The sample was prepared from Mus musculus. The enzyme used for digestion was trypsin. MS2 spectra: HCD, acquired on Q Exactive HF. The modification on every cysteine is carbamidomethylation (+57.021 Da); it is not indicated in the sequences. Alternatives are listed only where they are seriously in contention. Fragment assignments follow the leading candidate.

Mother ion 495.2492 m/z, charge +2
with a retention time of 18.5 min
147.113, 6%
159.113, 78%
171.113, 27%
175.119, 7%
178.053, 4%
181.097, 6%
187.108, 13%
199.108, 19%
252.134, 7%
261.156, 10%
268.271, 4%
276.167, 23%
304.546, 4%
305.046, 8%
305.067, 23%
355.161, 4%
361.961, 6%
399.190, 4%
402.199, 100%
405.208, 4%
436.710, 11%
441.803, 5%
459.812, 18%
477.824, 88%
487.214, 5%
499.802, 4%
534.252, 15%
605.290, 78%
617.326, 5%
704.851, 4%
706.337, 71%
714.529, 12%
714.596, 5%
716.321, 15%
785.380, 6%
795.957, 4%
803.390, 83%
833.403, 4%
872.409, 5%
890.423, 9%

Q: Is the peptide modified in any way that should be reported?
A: No reportable modification.

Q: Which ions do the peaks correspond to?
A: 159.113 [a2], 171.113 [int(PT-CO)], 175.119 [y1], 181.097 [int(PT-H2O)], 187.108 [b2], 199.108 [int(PT)], 276.167 [y2], 399.190 [int(PTAE)], 402.199 [y7(2+)], 405.208 [y3], 534.252 [y4], 605.290 [y5], 706.337 [y6], 785.380 [y7-H2O], 803.390 [y7]

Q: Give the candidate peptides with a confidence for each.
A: SVPTAEETR
Assignment confidence: 98%
Other contenders: none

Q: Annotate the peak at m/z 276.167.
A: Peak m/z 276.167 -> y2: the last 2 residues (TR), charge 1+.

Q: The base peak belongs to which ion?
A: You are looking at y7(2+) at m/z 402.199, which corresponds to the last 7 residues (PTAEETR), charge 2+.